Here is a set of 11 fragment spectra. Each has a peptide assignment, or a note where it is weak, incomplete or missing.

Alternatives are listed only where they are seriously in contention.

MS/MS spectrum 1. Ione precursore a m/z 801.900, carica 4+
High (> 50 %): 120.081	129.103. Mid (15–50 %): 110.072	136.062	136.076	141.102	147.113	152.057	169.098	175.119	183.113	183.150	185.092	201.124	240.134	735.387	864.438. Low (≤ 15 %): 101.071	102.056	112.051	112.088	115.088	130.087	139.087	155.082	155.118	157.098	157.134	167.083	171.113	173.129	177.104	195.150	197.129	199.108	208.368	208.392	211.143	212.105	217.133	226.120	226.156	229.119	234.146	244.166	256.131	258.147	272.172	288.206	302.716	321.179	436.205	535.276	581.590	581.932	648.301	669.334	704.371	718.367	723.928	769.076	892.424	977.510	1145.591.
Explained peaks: [(147.113, "y1"), (234.146, "y2"), (321.179, "y3"), (436.205, "y4"), (535.276, "y5"), (735.387, "y7"), (864.438, "y8"), (977.510, "y9"), (1145.591, "y11"), (258.147, "b2"), (129.103, "y1-H2O"), (130.087, "y1-NH3"), (718.367, "y7-NH3"), (648.301, "y12-NH3^2"), (240.134, "b2-H2O"), (102.056, "a1"), (110.072, "Imm-H"), (112.088, "Imm-R-NH3"), (136.076, "Imm-Y")]
Suggested sequence: EKSPPGYHDGRPVIM[Oxidation]VLS[Phospho]PAIESIVDSSK (0.40); else EKS[Phospho]PPGYHDGRPVIM[Oxidation]VLSPAIESIVDSSK (0.35); else EKSPPGY[Phospho]HDGRPVIM[Oxidation]VLSPAIESIVDSSK (0.15)
The fragments leave the site open.

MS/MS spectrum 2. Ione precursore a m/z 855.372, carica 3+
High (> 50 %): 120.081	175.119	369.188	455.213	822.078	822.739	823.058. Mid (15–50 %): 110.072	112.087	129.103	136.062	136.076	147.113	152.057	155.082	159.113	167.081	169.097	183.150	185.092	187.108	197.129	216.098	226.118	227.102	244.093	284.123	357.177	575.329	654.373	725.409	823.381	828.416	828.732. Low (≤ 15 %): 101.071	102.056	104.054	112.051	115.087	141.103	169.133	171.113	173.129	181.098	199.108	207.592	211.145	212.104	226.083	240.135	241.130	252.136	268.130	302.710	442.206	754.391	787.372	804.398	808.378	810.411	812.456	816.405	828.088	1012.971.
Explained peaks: [(175.119, "y1"), (369.188, "y5^2"), (455.213, "y7^2"), (1012.971, "y18^2"), (241.130, "b2-NH3"), (442.206, "b4-H3PO4"), (754.391, "b8-H3PO4"), (244.093, "DGA internal"), (102.056, "Imm-E"), (112.087, "Imm-R-NH3"), (120.081, "Imm-F"), (136.076, "Imm-Y")]
Suggested sequence: TRS[Phospho]DGAALPESVFEDGDENYRR (0.50); else T[Phospho]RSDGAALPESVFEDGDENYRR (0.10)
The fragments leave the site open.

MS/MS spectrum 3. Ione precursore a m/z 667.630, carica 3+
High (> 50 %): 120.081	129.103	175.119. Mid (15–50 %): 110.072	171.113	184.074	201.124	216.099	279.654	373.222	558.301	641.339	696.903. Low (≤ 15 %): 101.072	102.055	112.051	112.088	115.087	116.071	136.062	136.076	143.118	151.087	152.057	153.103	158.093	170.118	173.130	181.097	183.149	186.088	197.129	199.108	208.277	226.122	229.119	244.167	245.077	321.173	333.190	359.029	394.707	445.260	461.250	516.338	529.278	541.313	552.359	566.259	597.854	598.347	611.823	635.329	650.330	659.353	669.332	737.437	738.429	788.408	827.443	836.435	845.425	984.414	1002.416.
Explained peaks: [(175.119, "y1"), (333.190, "y3"), (461.250, "y4"), (558.301, "y5"), (279.654, "y5^2"), (245.077, "b2"), (566.259, "b5"), (1002.416, "b9"), (158.093, "y1-NH3"), (641.339, "y6-H3PO4"), (321.173, "y6-H3PO4^2"), (788.408, "y7-H3PO4"), (394.707, "y7-H3PO4^2"), (669.332, "y12-H3PO4^2"), (984.414, "b9-H2O"), (102.055, "a1"), (101.072, "Imm-Q"), (110.072, "Imm-H"), (112.088, "Imm-R-NH3"), (120.081, "Imm-F"), (136.076, "Imm-Y")]
Suggested sequence: EDLAHYSADLFT[Phospho]PQSAR (0.99)
Bond coverage: 7 of 16

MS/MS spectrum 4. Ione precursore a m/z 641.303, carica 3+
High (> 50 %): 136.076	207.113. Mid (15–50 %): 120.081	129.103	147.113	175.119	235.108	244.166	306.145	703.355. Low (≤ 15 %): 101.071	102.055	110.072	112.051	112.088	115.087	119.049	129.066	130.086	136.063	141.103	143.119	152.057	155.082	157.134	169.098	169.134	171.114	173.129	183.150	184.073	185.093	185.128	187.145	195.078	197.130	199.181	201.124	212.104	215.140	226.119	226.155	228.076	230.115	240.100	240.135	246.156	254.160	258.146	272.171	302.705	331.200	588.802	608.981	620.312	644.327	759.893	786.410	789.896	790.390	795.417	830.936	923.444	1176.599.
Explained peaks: [(147.113, "y1"), (244.166, "y2"), (331.200, "y3"), (620.312, "y6"), (235.108, "b2"), (306.145, "b3"), (129.103, "y1-H2O"), (130.086, "y1-NH3"), (226.155, "y2-H2O"), (923.444, "y9-H3PO4"), (1176.599, "y11-H3PO4"), (588.802, "y11-H3PO4^2"), (703.355, "y13-H3PO4^2"), (759.893, "y14-H3PO4^2"), (795.417, "y15-H3PO4^2"), (830.936, "y16-H3PO4^2"), (207.113, "a2"), (157.134, "AI-CO internal"), (185.093, "SP internal"), (185.128, "AI internal"), (187.145, "IT-CO internal"), (197.130, "IT-H2O internal"), (212.104, "TQ-H2O internal"), (215.140, "IT internal"), (226.119, "QP internal"), (230.115, "TQ internal"), (254.160, "PR internal"), (101.071, "Imm-Q"), (110.072, "Imm-H"), (112.088, "Imm-R-NH3"), (136.076, "Imm-Y")]
Suggested sequence: YAAITQPRPHS[Phospho]GMTSPK (0.95)
Bond coverage: 6 of 16

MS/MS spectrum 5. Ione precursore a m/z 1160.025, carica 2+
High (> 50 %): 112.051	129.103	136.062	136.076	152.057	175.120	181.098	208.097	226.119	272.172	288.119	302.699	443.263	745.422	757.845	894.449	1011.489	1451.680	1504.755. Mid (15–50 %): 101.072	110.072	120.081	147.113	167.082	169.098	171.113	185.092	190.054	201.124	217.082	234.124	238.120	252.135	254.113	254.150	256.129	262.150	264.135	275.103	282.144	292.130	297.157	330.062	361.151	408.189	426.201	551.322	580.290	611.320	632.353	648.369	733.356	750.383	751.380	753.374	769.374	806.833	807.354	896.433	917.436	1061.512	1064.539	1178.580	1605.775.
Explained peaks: [(175.120, "y1"), (262.150, "y2"), (580.290, "y5"), (750.383, "y7"), (894.449, "y9"), (1064.539, "y11"), (1178.580, "y12"), (1504.755, "y16"), (1605.775, "y17"), (292.130, "b2"), (733.356, "y7-NH3"), (275.103, "b2-NH3"), (361.151, "b3-H3PO4"), (264.135, "a2"), (238.120, "PSA-H2O internal"), (256.129, "PSA internal"), (101.072, "Imm-Q"), (120.081, "Imm-F"), (136.076, "Imm-Y")]
Suggested sequence: YQS[Phospho]PSATPGTANGIGSGIGFNSR (0.90); else YQSPSAT[Phospho]PGTANGIGSGIGFNSR (0.05)
The fragments leave the site open.
Bond coverage: 10 of 22 | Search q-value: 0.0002

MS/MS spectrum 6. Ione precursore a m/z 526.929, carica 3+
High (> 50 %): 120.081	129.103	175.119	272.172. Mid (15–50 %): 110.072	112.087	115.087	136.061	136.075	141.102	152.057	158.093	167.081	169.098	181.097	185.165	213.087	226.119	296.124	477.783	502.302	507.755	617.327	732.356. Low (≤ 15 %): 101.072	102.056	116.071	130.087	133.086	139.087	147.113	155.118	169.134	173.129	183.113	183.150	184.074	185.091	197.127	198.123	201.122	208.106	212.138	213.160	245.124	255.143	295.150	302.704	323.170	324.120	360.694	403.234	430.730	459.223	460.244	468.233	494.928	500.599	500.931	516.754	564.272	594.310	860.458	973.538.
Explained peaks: [(175.119, "y1"), (403.234, "y3"), (502.302, "y4"), (617.327, "y5"), (732.356, "y6"), (860.458, "y7"), (430.730, "y7^2"), (973.538, "y8"), (213.160, "b2"), (158.093, "y1-NH3"), (185.165, "a2"), (112.087, "Imm-R-NH3")]
Suggested sequence: LVT[Phospho]PDIKDDVIDR (0.99)
Bond coverage: 8 of 12 | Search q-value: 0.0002

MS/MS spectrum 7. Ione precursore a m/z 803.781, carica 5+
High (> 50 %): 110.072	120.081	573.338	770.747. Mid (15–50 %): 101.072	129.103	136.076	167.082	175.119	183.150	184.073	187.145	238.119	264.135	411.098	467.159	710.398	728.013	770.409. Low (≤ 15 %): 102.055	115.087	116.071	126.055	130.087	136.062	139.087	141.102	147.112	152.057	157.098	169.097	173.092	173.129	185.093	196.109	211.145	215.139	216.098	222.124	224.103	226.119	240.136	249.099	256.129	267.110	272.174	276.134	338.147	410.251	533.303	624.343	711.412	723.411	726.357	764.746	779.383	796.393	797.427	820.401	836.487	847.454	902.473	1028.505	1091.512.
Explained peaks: [(175.119, "y1"), (573.338, "y5"), (710.398, "y6"), (847.454, "y7"), (779.383, "y13^2"), (1091.512, "y19^2"), (728.013, "y19^3"), (1028.505, "y28^3"), (215.139, "b2"), (187.145, "a2"), (238.119, "PSA-H2O internal"), (256.129, "PSA internal"), (110.072, "Imm-H"), (136.076, "Imm-Y")]
Suggested sequence: ITPSATS[Phospho]PPPPLAIHTGDPSSTHDGNVNYYHHPLSTR (0.40); else ITPS[Phospho]ATSPPPPLAIHTGDPSSTHDGNVNYYHHPLSTR (0.10); else ITPSAT[Phospho]SPPPPLAIHTGDPSSTHDGNVNYYHHPLSTR (0.05)
The fragments leave the site open.

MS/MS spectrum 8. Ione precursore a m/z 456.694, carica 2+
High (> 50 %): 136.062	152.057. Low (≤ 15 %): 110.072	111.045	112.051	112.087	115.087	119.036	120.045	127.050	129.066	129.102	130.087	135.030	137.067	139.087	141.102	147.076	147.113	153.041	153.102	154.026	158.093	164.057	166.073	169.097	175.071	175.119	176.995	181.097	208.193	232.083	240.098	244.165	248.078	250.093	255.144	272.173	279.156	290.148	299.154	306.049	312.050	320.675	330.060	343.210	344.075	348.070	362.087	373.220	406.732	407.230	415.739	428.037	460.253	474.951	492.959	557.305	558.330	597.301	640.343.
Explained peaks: [(175.119, "y1"), (272.173, "y2"), (373.220, "y3"), (460.253, "y4"), (557.305, "y5"), (279.156, "y5^2"), (175.071, "b2"), (158.093, "y1-NH3"), (255.144, "y2-NH3"), (640.343, "y6-H3PO4"), (320.675, "y6-H3PO4^2"), (147.076, "a2"), (112.087, "Imm-R-NH3")]
Suggested sequence: SST[Phospho]PSTPR (0.90)
Bond coverage: 6 of 7 | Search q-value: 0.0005

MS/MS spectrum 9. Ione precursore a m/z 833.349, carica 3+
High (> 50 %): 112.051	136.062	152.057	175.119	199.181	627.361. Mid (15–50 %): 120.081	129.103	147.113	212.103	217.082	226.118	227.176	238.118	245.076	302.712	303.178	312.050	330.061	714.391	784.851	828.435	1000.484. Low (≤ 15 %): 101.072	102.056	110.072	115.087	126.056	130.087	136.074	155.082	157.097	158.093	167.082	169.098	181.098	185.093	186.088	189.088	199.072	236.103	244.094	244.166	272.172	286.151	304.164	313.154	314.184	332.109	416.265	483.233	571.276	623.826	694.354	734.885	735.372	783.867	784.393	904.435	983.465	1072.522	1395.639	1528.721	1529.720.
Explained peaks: [(175.119, "y1"), (303.178, "y2"), (416.265, "y3"), (627.361, "y5"), (314.184, "y5^2"), (714.391, "y6"), (828.435, "y7"), (1000.484, "y9"), (227.176, "b2"), (158.093, "y1-NH3"), (286.151, "y2-NH3"), (983.465, "y9-NH3"), (199.181, "a2"), (332.109, "SED internal"), (101.072, "Imm-Q"), (102.056, "Imm-E")]
Suggested sequence: LLSEDEDGQTS[Phospho]DQGDNSPNLQR (0.50); else LLSEDEDGQT[Phospho]SDQGDNSPNLQR (0.20); else LLS[Phospho]EDEDGQTSDQGDNSPNLQR (0.15)
The fragments leave the site open.

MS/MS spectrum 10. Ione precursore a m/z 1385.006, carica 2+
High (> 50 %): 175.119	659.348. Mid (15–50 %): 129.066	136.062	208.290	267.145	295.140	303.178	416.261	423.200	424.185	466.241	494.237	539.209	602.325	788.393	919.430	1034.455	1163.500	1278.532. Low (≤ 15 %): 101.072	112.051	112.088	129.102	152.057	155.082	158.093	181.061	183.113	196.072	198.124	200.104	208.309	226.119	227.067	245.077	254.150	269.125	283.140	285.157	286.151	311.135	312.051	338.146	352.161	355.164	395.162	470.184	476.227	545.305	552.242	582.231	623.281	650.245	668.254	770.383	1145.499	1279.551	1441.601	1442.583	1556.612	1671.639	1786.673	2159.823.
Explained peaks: [(175.119, "y1"), (303.178, "y2"), (416.261, "y3"), (545.305, "y4"), (602.325, "y5"), (659.348, "y6"), (788.393, "y7"), (919.430, "y8"), (1034.455, "y9"), (1163.500, "y10"), (1278.532, "y11"), (1441.601, "y12"), (1556.612, "y13"), (1671.639, "y14"), (1786.673, "y15"), (129.066, "b2"), (200.104, "b3"), (158.093, "y1-NH3"), (286.151, "y2-NH3"), (770.383, "y7-H2O"), (1145.499, "y10-H2O"), (269.125, "b4-H2O"), (101.072, "a2"), (227.067, "ED-H2O internal"), (245.077, "ED internal"), (112.088, "Imm-R-NH3")]
Suggested sequence: GAASS[Phospho]GVEDEDDDYDEDMEGGELQR (0.65); else GAAS[Phospho]SGVEDEDDDYDEDMEGGELQR (0.30)
The fragments leave the site open.

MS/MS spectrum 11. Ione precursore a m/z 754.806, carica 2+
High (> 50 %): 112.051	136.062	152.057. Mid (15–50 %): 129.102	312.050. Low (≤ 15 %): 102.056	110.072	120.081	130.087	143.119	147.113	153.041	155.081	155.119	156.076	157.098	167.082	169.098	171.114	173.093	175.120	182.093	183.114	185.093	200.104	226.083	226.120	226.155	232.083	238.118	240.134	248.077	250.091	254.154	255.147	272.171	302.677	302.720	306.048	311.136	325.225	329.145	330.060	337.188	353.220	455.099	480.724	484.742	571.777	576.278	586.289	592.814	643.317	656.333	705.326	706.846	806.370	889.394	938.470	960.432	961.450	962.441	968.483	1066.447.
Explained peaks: [(175.120, "y1"), (576.278, "y5"), (705.326, "y6"), (806.370, "y7"), (171.114, "b2"), (480.724, "y9-H3PO4^2"), (240.134, "b3-H3PO4"), (353.220, "b4-H3PO4"), (143.119, "a2"), (102.056, "Imm-E")]
Suggested sequence: VAS[Phospho]IAT[Phospho]TEAESNR (0.90)
Bond coverage: 5 of 12 | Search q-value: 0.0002

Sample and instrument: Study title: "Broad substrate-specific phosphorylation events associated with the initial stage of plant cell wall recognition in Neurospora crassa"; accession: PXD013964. Sample organism: Neurospora crassa. The sample was digested using trypsin. What were the spectra measured on? Q Exactive.